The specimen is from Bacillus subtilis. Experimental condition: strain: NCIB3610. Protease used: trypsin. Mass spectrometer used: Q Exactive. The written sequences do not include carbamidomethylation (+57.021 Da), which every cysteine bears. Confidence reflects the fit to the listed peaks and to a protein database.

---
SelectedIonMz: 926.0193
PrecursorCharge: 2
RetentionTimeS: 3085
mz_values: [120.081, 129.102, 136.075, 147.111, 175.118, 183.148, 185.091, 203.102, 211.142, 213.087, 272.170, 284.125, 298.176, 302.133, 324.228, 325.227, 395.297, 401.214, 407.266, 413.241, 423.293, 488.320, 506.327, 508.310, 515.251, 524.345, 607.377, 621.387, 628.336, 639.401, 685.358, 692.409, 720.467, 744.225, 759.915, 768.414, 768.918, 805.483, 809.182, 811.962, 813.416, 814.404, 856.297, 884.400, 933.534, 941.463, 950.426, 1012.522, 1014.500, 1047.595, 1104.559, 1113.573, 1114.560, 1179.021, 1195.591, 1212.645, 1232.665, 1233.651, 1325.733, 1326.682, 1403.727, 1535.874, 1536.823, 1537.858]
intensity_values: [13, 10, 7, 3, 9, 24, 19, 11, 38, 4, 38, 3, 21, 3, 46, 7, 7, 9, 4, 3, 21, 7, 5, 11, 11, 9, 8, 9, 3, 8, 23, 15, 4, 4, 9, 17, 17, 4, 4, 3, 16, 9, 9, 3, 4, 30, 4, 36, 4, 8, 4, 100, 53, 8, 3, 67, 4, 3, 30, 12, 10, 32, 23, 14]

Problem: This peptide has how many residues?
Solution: It contains 17 residues.

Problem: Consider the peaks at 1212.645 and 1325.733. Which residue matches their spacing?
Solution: The match is leucine or isoleucine (L/I): gap 113.088, residue mass 113.084.

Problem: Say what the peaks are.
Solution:
m/z 175.118: y1
m/z 272.170: y2
m/z 401.214: y3
m/z 515.251: y4
m/z 628.336: y5
m/z 685.358: y6
m/z 813.416: y7
m/z 941.463: y8
m/z 1012.522: y9
m/z 1113.573: y10
m/z 1212.645: y11
m/z 1325.733: y12
m/z 1535.874: y14
m/z 768.414: y14^2+
m/z 203.102: b2
m/z 413.241: b4
m/z 639.401: b6
m/z 1195.591: y11-17
m/z 759.915: y14-17^2+
m/z 185.091: b2-18
m/z 298.176: b3-18
m/z 508.310: b5-18
m/z 621.387: b6-18
m/z 720.467: b7-18
m/z 183.148: int. LP-28
m/z 211.142: int. LP
m/z 324.228: int. LPL
m/z 423.293: int. PLLV
m/z 524.345: int. PLLVT
m/z 768.918: y14^2+ 13C

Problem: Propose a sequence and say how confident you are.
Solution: TTLPLLVTAQQGLNEPR 99%

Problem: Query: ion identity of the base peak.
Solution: For m/z 1113.573, the assignment is y10: the last 10 residues (TAQQGLNEPR), charge 1+.